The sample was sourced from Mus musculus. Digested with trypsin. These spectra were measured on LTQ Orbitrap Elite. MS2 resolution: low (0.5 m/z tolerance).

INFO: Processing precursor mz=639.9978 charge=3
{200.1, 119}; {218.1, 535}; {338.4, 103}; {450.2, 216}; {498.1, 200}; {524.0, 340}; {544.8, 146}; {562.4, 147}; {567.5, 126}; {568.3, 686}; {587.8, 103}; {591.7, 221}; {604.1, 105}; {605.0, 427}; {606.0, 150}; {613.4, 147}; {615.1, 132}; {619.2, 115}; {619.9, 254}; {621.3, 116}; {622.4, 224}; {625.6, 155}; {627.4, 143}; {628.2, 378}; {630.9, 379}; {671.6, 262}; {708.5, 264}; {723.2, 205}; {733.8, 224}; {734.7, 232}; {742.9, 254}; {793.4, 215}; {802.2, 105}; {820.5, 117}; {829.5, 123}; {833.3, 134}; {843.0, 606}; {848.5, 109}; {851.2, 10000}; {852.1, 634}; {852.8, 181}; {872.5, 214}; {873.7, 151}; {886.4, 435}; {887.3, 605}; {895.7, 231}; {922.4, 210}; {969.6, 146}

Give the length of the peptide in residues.
Residues: 16.

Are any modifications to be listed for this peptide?
The answer is no.

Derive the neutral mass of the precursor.
1916.972 Da, i.e. (m/z − 1.00728) × 3.

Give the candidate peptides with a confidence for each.
#1 SEKERIEAQNRPFDAK - very strong, 99%

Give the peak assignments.
218.1 [y2] | 524.0 [y9++] | 671.6 [b11++] | 723.2 [y12++] | 793.4 [b13++] | 851.2 [b14++] | 872.5 [b7] | 873.7 [b7 isotope] | 886.4 [b15++]

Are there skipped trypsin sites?
Cleavage did not occur after K3 and R5; the total is 2.